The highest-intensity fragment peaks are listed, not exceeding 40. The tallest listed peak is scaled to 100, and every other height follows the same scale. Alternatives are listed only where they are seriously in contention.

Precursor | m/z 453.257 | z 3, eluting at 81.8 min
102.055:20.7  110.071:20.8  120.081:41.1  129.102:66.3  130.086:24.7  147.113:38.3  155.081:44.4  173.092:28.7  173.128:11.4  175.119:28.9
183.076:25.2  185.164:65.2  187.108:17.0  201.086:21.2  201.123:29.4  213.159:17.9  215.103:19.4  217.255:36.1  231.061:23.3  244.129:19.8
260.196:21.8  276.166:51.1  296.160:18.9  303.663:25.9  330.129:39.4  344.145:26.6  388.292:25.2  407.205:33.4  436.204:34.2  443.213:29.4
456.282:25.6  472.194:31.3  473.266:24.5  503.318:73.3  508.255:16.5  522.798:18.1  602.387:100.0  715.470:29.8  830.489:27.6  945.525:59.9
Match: EALVDDIVDKIK [firm, 99%]
Modified residues: none; Formula: C60H104N14O21; Calculated mass: 1356.7500 Da; Matched intensity: 69%; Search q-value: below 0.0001; Protein: GTP diphosphokinase (IGS65_007020, A0AAX1K114); Location: 215-226
What each peak is:
102.055 a1+
129.102 y1-H2O+
130.086 y1-NH3+
147.113 y1+
173.092 a2+
183.076 b2-H2O+
185.164 internal LV-CO
187.108 internal VD-CO
201.086 b2+
213.159 internal LV
215.103 internal VD
231.061 internal DD
244.129 internal DK
260.196 y2+
296.160 b3-H2O+
330.129 internal VDD
344.145 internal DDI
388.292 y3+
443.213 internal LVDD
456.282 internal IVDK
473.266 y8++
503.318 y4+
522.798 y9++
602.387 y5+
715.470 y6+
830.489 y7+
945.525 y8+

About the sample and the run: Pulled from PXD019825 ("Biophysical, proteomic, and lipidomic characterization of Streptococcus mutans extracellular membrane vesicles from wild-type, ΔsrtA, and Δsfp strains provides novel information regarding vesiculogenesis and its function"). Species of origin: Streptococcus mutans serotype C. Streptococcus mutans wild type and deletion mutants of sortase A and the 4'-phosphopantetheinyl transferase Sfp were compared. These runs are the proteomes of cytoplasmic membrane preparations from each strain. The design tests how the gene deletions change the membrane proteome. Sample details: material: cytoplasmic membrane; medium: Terleckyj defined medium; genotype: wild type. Enzyme: trypsin. Source instrument: Q Exactive HF.